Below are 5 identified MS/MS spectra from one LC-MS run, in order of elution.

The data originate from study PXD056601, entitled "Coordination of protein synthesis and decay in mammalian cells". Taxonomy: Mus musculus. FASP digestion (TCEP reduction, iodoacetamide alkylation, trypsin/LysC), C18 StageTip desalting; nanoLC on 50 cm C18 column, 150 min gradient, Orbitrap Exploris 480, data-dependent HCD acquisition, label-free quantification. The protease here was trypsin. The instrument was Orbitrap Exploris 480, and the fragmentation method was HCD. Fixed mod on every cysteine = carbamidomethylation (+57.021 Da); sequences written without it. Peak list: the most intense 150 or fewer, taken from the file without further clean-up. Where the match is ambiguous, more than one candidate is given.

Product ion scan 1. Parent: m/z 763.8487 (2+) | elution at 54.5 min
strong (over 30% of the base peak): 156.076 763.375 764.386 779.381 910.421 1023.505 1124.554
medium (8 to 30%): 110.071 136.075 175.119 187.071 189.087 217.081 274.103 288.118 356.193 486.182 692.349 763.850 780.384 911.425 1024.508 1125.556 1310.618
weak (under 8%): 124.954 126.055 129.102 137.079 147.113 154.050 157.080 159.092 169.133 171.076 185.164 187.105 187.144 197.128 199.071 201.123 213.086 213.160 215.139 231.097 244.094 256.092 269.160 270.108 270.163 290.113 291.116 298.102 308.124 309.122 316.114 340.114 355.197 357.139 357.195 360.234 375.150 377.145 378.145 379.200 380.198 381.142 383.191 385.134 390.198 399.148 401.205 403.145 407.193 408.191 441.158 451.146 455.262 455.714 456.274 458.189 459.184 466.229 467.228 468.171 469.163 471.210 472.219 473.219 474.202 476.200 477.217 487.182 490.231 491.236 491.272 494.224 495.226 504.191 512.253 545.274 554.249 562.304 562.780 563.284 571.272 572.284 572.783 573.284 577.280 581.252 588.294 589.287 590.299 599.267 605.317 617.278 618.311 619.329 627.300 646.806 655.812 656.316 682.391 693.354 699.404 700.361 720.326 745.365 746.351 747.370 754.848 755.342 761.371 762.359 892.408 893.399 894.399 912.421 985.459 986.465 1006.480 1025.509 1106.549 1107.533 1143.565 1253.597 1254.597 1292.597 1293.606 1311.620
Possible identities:
1) SEGETIMSSNMGKR, very high
Chemical formula: C59H103N19O24S2; Calculated mass: 1525.6865 Da; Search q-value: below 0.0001; Precursor neutral mass: 1525.683 Da
Explained peaks: 175.119 [y1], 360.234 [y3], 491.272 [y4], 605.317 [y5], 692.349 [y6], 779.381 [y7], 390.198 [y7^2], 910.421 [y8], 455.714 [y8^2], 1023.505 [y9], 512.253 [y9^2], 1124.554 [y10], 562.780 [y10^2], 1253.597 [y11], 627.300 [y11^2], 1310.618 [y12], 655.812 [y12^2], 720.326 [y13^2], 217.081 [b2], 274.103 [b3], 403.145 [b4], 504.191 [b5], 617.278 [b6], 588.294 [y5-NH3], 761.371 [y7-H2O], 892.408 [y8-H2O], 893.399 [y8-NH3], 1006.480 [y9-NH3], 1106.549 [y10-H2O], 1107.533 [y10-NH3], 1292.597 [y12-H2O], 646.806 [y12-H2O^2], 199.071 [b2-H2O], 256.092 [b3-H2O], 385.134 [b4-H2O], 486.182 [b5-H2O], 599.267 [b6-H2O], 189.087 [a2], 375.150 [a4], 476.200 [a5], 754.848 [parent-H2O^2], 763.850 [parent^2], 187.071 [int. EG], 187.144 [int. TI-CO], 197.128 [int. TI-H2O], 213.086 [int. ET-H2O], 215.139 [int. TI], 231.097 [int. ET], 270.108 [int. GET-H2O], 288.118 [int. GET], 298.102 [int. EGE-H2O], 316.114 [int. EGE], 401.205 [int. GETI], 487.182 [b5-H2O M+1], 563.284 [y10^2 M+1], 656.316 [y12^2 M+1], 693.354 [y6 M+1], 780.384 [y7 M+1], 894.399 [y8-NH3 M+1], 911.425 [y8 M+1], 912.421 [y8 M+2], 1024.508 [y9 M+1], 1025.509 [y9 M+2], 1125.556 [y10 M+1], 1254.597 [y11 M+1], 1293.606 [y12-H2O M+1], 1311.620 [y12 M+1]

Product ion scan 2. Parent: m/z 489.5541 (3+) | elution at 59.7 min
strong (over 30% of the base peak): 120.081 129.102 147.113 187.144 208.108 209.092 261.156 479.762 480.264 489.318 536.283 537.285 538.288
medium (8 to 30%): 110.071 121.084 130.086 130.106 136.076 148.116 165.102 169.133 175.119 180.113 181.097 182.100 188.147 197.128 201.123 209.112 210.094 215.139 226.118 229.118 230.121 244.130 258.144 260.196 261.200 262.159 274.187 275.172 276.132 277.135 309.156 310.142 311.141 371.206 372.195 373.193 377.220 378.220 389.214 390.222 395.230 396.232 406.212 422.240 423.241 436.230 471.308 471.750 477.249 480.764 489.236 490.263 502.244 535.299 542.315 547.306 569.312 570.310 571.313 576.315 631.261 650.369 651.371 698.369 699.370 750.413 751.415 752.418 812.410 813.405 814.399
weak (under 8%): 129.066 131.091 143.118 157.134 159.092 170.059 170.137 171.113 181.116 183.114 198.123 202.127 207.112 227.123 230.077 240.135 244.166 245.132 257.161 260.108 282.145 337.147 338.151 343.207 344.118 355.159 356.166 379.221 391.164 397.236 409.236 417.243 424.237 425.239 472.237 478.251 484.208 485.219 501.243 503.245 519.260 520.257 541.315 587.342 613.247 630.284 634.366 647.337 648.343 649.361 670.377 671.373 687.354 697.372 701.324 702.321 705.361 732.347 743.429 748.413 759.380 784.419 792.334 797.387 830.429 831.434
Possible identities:
1) DKEEEMEVAMQK, high
Chemical formula: C59H99N15O24S2; Calculated mass: 1465.6429 Da; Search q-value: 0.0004; Precursor neutral mass: 1465.640 Da
Explained peaks: 147.113 [y1], 275.172 [y2], 406.212 [y3], 477.249 [y4], 576.315 [y5], 705.361 [y6], 244.130 [b2], 631.261 [b5], 129.102 [y1-H2O], 130.086 [y1-NH3], 257.161 [y2-H2O], 258.144 [y2-NH3], 687.354 [y6-H2O], 226.118 [b2-H2O], 355.159 [b3-H2O], 484.208 [b4-H2O], 613.247 [b5-H2O], 130.106 [y1-H2O M+1], 131.091 [y1-NH3 M+1], 148.116 [y1 M+1], 227.123 [b2-H2O M+1], 245.132 [b2 M+1], 478.251 [y4 M+1]

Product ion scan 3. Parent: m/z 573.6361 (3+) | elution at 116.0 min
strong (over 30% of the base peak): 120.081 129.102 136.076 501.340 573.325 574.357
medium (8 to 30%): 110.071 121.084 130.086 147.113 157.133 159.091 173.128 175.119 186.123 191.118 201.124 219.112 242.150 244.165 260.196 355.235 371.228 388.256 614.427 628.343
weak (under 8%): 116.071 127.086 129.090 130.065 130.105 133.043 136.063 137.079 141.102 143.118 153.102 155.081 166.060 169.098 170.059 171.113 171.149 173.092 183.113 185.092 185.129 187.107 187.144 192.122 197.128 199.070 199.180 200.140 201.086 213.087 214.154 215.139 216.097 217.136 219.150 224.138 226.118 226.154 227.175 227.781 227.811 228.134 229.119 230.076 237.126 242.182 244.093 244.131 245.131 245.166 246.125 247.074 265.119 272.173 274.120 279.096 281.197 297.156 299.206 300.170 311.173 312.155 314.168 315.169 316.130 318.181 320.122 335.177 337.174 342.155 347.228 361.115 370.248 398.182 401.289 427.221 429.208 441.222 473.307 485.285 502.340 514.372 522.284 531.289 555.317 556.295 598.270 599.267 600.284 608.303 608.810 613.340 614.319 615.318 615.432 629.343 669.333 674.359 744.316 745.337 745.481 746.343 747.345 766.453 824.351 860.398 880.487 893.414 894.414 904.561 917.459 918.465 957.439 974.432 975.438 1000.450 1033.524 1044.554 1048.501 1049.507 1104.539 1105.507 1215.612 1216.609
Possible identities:
1) GKLWEMDNMLIQIK, very high
Chemical formula: C77H127N19O21S2; Calculated mass: 1717.8895 Da; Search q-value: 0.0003; Precursor neutral mass: 1717.886 Da
Explained peaks: 147.113 [y1], 260.196 [y2], 388.256 [y3], 501.340 [y4], 614.427 [y5], 186.123 [b2], 299.206 [b3], 485.285 [b4], 614.319 [b5], 860.398 [b7], 974.432 [b8], 129.102 [y1-H2O], 130.086 [y1-NH3], 371.228 [y3-NH3], 608.810 [y10-H2O^2], 169.098 [b2-NH3], 281.197 [b3-H2O], 141.102 [b3-H2O^2], 355.235 [int. LIQ], 361.115 [int. MDN], 159.091 [Imm-W], 130.105 [y1-H2O M+1], 502.340 [y4 M+1], 615.318 [b5 M+1], 615.432 [y5 M+1], 975.438 [b8 M+1]

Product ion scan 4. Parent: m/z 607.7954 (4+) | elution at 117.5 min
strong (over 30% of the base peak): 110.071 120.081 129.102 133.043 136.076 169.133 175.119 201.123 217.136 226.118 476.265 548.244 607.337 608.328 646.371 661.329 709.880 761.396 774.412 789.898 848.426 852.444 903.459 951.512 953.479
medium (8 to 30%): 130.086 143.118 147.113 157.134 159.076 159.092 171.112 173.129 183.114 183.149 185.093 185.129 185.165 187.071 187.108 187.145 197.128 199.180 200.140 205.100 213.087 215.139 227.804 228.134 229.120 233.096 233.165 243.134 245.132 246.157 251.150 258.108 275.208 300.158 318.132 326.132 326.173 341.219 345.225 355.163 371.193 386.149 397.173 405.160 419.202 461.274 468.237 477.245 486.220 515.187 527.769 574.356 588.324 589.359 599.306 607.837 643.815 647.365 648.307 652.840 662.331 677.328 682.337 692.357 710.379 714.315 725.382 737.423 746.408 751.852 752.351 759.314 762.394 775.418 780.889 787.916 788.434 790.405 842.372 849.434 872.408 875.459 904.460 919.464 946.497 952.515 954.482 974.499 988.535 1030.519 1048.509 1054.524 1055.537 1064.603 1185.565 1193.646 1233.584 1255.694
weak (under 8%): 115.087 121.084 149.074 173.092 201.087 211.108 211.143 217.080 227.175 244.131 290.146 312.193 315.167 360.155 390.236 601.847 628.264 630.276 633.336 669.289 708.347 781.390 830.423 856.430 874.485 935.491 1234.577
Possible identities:
1) EVDAALDIVSETMTPMHYHLR, very high
Chemical formula: C105H166N28O34S2; Calculated mass: 2427.1563 Da; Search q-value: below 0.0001; Precursor neutral mass: 2427.152 Da
Explained peaks: 175.119 [y1], 588.324 [y4], 725.382 [y5], 856.430 [y6], 953.479 [y7], 477.245 [y7^2], 1054.524 [y8], 527.769 [y8^2], 1185.565 [y9], 643.815 [y10^2], 751.852 [y12^2], 229.120 [b2], 486.220 [b5], 599.306 [b6], 714.315 [b19^3], 708.347 [y5-NH3], 211.108 [b2-H2O], 326.132 [b3-H2O], 397.173 [b4-H2O], 201.123 [a2], 110.071 [Imm-H], 136.076 [Imm-Y], 752.351 [y12^2 M+1], 954.482 [y7 M+1]
Further peaks fit a co-eluting peptide: RFDEILEASDGIMVAR [z=3] - 246.157 [y2], 345.225 [y3], 419.202 [b3], 476.265 [y4], 548.244 [b4], 646.371 [y6], 661.329 [b5], 761.396 [y7], 774.412 [b6], 848.426 [y8], 903.459 [b7], 919.464 [y9], 974.499 [b8], 1048.509 [y10], 1233.584 [b11]

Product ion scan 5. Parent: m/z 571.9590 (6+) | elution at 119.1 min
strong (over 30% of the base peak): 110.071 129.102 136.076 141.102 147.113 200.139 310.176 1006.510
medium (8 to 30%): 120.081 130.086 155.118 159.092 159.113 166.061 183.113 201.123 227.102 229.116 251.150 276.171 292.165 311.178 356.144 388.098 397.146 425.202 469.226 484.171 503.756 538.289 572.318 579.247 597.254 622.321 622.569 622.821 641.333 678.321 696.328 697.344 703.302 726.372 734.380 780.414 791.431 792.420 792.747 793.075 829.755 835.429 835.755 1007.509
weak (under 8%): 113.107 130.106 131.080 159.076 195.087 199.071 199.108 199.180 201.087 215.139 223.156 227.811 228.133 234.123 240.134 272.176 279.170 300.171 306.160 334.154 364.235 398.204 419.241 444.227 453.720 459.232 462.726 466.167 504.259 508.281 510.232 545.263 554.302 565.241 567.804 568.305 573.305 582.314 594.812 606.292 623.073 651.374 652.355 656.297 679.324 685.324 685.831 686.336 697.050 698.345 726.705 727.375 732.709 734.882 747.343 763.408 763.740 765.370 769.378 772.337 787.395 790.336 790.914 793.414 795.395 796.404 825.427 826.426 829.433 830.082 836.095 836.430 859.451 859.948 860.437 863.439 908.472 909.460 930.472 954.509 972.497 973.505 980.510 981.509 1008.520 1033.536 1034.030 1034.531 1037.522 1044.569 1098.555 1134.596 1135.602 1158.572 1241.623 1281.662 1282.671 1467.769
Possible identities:
1) NIIHGSDSVESAEKEIHLWFKPEELIDYK, very high
Chemical formula: C156H236N38O49; Calculated mass: 3425.7143 Da; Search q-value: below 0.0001; Precursor neutral mass: 3425.710 Da
Explained peaks: 147.113 [y1], 310.176 [y2], 425.202 [y3], 538.289 [y4], 651.374 [y5], 780.414 [y6], 909.460 [y7], 1006.510 [y8], 503.756 [y8^2], 1134.596 [y9], 567.804 [y9^2], 1281.662 [y10], 641.333 [y10^2], 1467.769 [y11], 734.380 [y11^2], 790.914 [y12^2], 859.451 [y13^2], 1044.569 [y16^2], 763.408 [y18^3], 792.420 [y19^3], 835.429 [y20^3], 228.133 [b2], 622.321 [b6], 980.510 [b18^2], 129.102 [y1-H2O], 130.086 [y1-NH3], 292.165 [y2-H2O], 453.720 [b9-NH3^2], 200.139 [a2], 131.080 [int. SA-CO], 159.076 [int. SA], 195.087 [int. HG], 199.108 [int. PE-CO], 201.087 [int. AE], 201.123 [int. VE-CO], 223.156 [int. IH-CO], 227.102 [int. PE], 229.116 [int. VE], 251.150 [int. IH], 272.176 [int. LW-CO], 276.171 [int. FK], 300.171 [int. LW], 306.160 [int. WF-CO], 334.154 [int. WF], 356.144 [int. PEE], 364.235 [int. IIH], 397.146 [int. HGSD], 469.226 [int. PEEL], 582.314 [int. PEELI], 697.344 [int. PEELID], 110.071 [Imm-H], 120.081 [Imm-F], 136.076 [Imm-Y], 159.092 [Imm-W], 130.106 [y1-H2O M+1], 311.178 [y2 M+1], 504.259 [y8^2 M+1], 568.305 [y9^2 M+1], 698.345 [int. PEELID M+1], 734.882 [y11^2 M+1], 763.740 [y18^3 M+1], 792.747 [y19^3 M+1], 793.075 [y19^3 M+2], 793.414 [y19^3 M+3], 859.948 [y13^2 M+1], 1007.509 [y8 M+1], 1008.520 [y8 M+2], 1135.602 [y9 M+1], 1282.671 [y10 M+1]